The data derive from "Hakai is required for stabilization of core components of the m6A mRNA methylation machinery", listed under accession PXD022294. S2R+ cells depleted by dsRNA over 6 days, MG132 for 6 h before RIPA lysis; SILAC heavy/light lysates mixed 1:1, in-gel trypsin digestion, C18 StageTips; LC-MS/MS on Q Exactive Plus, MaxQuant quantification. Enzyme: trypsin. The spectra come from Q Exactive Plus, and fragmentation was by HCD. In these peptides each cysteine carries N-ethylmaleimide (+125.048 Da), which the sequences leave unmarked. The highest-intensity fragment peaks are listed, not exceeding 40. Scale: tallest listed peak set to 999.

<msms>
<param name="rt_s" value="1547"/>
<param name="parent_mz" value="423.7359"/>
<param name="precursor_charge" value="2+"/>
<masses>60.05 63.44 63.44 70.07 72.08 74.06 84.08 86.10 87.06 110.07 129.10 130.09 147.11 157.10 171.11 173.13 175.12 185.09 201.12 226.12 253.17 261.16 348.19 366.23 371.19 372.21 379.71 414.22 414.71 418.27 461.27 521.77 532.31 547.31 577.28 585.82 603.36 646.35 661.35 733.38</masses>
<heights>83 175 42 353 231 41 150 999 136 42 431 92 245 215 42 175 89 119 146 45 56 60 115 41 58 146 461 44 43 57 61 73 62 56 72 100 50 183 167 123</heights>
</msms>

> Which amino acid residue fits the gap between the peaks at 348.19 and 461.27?
They sit 113.08 apart, and that matches leucine or isoleucine (L/I) (residue mass 113.08).

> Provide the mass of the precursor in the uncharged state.
845.457 Da; that is (m/z − 1.00728) times 2.

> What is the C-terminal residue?
Lysine, i.e. K.

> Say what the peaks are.
86.10: immonium L/I, 129.10: y1-H2O, 147.11: y1, 646.35: y6, 173.13: a2, 84.08: immonium K-NH3, 201.12: b2, 87.06: immonium N, 733.38: y7, 348.19: y3, 130.09: y1-NH3, 60.05: immonium S, 532.31: y5, 461.27: y4, 261.16: y2

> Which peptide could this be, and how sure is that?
{"LSNAISNK": "99%"}

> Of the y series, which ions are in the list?
y1, y2, y3, y4, y5, y6 and y7.

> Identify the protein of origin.
Vinculin (Vinc, O46037), residues 268 to 275.

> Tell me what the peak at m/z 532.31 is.
The peak at m/z 532.31 comes from y5, that is, the last 5 residues (AISNK), charge 1+.

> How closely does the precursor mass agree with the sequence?
The expected m/z is 423.7376, making the error -4.1 ppm.